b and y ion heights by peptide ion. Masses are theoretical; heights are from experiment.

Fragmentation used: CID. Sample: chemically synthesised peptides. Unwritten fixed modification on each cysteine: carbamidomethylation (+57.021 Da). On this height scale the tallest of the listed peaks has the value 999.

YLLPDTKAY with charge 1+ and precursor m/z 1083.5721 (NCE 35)
	381.213   50 y3+
	390.239   10 b3+
	482.261   240 y4+
	597.288   10 y5+
	602.318   20 b5+
	694.341   949 y6+
	703.366   110 b6+
	807.425   320 y7+
	831.461   180 b7+
	902.498   999 b8+
	920.509   40 y8+

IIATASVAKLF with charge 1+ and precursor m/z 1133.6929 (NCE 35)
	407.265   10 y3+
	478.302   30 y4+
	656.398   40 b7+
	664.403   20 y6+
	727.435   50 b8+
	836.488   20 y8+
	855.530   100 b9+
	907.525   30 y9+
	968.614   999 b10+

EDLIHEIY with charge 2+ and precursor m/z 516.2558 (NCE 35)
	182.081   999 y1+
	245.077   48 b2+
	295.165   113 y2+
	358.161   32 b3+
	394.221   48 y6++
	424.208   48 y3+
	425.719   387 b7++
	471.245   48 b4+
	561.267   161 y4+
	608.304   81 b5+
	674.351   81 y5+
	737.346   64 b6+
	787.435   81 y6+
	850.430   741 b7+

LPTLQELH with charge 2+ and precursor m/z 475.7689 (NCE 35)
	156.077   60 y1+
	211.144   90 b2+
	269.161   90 y2+
	312.192   50 b3+
	320.177   20 y5++
	370.701   60 y6++
	398.203   50 y3+
	419.227   999 y7++
	425.276   40 b4+
	526.262   130 y4+
	553.334   20 b5+
	639.346   90 y5+
	682.377   110 b6+
	740.394   260 y6+
	795.461   60 b7+
	837.446   60 y7+

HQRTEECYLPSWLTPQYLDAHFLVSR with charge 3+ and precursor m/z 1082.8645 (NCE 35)
	361.219   20 y3+
	415.238   20 y7++
	422.226   10 b3+
	471.198   30 b7++
	474.303   40 y4+
	523.274   30 b4+
	552.730   80 b8++
	609.272   180 b9++
	610.825   40 y10++
	621.372   70 y5+
	652.316   40 b5+
	657.798   30 b10++
	674.854   30 y11++
	701.314   70 b11++
	723.380   460 y12++
	758.431   140 y6+
	773.904   110 y13++
	781.359   90 b6+
	794.354   180 b12++
	829.468   280 y7+
	830.446   130 y14++
	850.896   470 b13++
	901.420   659 b14++
	923.486   20 y15++
	941.389   70 b7+
	944.495   210 y8+
	949.946   40 b15++
	967.002   100 y16++
	1013.976   140 b16++
	1015.528   460 y17++
	1057.579   250 y9+
	1072.070   30 y18++
	1095.507   40 b17++
	1104.453   70 b8+
	1152.049   150 b18++
	1153.602   20 y19++
	1209.563   160 b19++
	1217.537   639 b9+
	1220.642   170 y10+
	1233.617   60 y20++
	1245.081   40 b20++
	1298.139   30 y21++
	1313.611   70 b21++
	1314.590   40 b10+
	1348.701   50 y11+
	1362.660   20 y22++
	1387.145   40 b22++
	1401.622   30 b11+
	1413.184   20 y23++
	1443.687   110 b23++
	1445.754   999 y12+
	1491.234   30 y24++
	1493.221   50 b24++
	1536.737   20 b25++
	1546.801   260 y13+
	1555.264   10 y25++
	1587.701   20 b12+
	1659.885   70 y14+
	1700.785   70 b13+
	1801.833   80 b14+
	1932.997   10 y16+

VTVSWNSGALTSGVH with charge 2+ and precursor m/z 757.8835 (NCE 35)
	255.145   10 y2+
	300.192   20 b3+
	312.167   50 y3+
	342.687   10 y7++
	371.198   10 y8++
	387.224   110 b4+
	399.199   160 y4+
	471.736   30 y10++
	500.246   290 y5+
	564.775   70 y11++
	573.303   140 b5+
	608.291   110 y12++
	613.330   250 y6+
	657.826   869 y13++
	684.367   210 y7+
	687.346   140 b6+
	708.349   220 y14++
	741.389   330 y8+
	774.378   50 b7+
	828.421   470 y9+
	831.400   60 b8+
	902.437   80 b9+
	942.464   999 y10+
	1015.521   130 b10+
	1116.568   60 b11+
	1128.543   699 y11+
	1203.600   20 b12+
	1215.575   430 y12+
	1260.622   30 b13+
	1314.644   70 y13+
	1359.690   150 b14+

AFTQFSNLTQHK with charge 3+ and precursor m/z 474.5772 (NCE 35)
	219.113   80 b2+
	313.685   10 y5++
	320.160   10 b3+
	370.706   10 y6++
	412.230   10 y3+
	414.222   30 y7++
	487.756   190 y8++
	513.278   80 y4+
	551.786   150 y9++
	602.309   999 y10++
	626.362   20 y5+
	638.309   20 b11++
	675.844   30 y11++

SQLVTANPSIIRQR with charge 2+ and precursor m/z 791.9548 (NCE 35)
	303.178   278 y2+
	329.182   833 b3+
	428.250   278 b4+
	435.269   166 y7++
	459.279   222 y3+
	492.291   166 y8++
	527.809   222 y9++
	529.298   278 b5+
	572.363   166 y4+
	578.333   166 y10++
	600.335   278 b6+
	627.867   444 y11++
	640.870   55 b12++
	684.410   500 y12++
	685.447   278 y5+
	704.899   166 b13++
	714.378   333 b7+
	748.439   611 y13++
	772.479   222 y6+
	869.532   999 y7+
	898.463   166 b9+
	983.574   389 y8+
	1011.547   111 b10+
	1054.612   166 y9+
	1124.631   55 b11+
	1155.659   333 y10+
	1254.728   166 y11+
	1280.732   389 b12+
	1367.812   111 y12+
	1408.791   611 b13+

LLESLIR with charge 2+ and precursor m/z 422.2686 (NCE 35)
	175.119   30 y1+
	227.175   330 b2+
	288.203   60 y2+
	356.218   70 b3+
	365.727   10 y6++
	401.287   30 y3+
	443.250   10 b4+
	488.319   170 y4+
	556.334   30 b5+
	617.362   999 y5+
	669.418   20 b6+
	730.446   50 y6+

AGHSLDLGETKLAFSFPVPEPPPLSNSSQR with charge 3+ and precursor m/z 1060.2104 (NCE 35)
	347.680   20 b7++
	440.712   10 b9++
	444.730   40 y8++
	466.241   40 b5+
	477.242   10 y4+
	491.235   20 b10++
	493.257   120 y9++
	541.783   559 y10++
	555.283   20 b11++
	581.268   50 b6+
	591.284   40 y5+
	611.825   20 b12++
	647.344   50 b13++
	654.831   360 y12++
	678.317   80 y6+
	694.352   130 b7+
	704.365   50 y13++
	720.878   120 b14++
	751.373   60 b8+
	752.891   290 y14++
	764.394   130 b15++
	791.401   40 y7+
	826.426   170 y15++
	837.928   380 b16++
	869.942   110 y16++
	880.416   100 b9+
	886.454   170 b17++
	888.453   180 y8+
	935.989   999 b18++
	943.476   60 y17++
	978.994   30 y18++
	981.464   110 b10+
	984.515   150 b19++
	985.506   210 y9+
	1035.536   110 y19++
	1049.036   360 b20++
	1082.559   549 y10+
	1097.563   80 b21++
	1099.584   40 y20++
	1109.559   70 b11+
	1146.089   70 b22++
	1150.108   90 y21++
	1194.615   70 b23++
	1211.601   90 y11+
	1214.629   50 y22++
	1222.643   60 b12+
	1243.140   160 y23++
	1251.157   70 b24++
	1293.680   120 b13+
	1294.673   70 b25++
	1299.682   130 y24++
	1308.654   789 y12+
	1351.695   40 b26++
	1357.195   70 y25++
	1395.211   80 b27++
	1407.723   90 y13+
	1413.737   40 y26++
	1438.727   20 b28++
	1440.748   60 b14+
	1457.253   40 y27++
	1504.775   360 y14+
	1525.783   50 y28++
	1527.780   50 b15+
	1554.293   20 y29++
	1651.844   20 y15+
	1674.849   140 b16+
	1738.876   20 y16+
	1870.970   110 b18+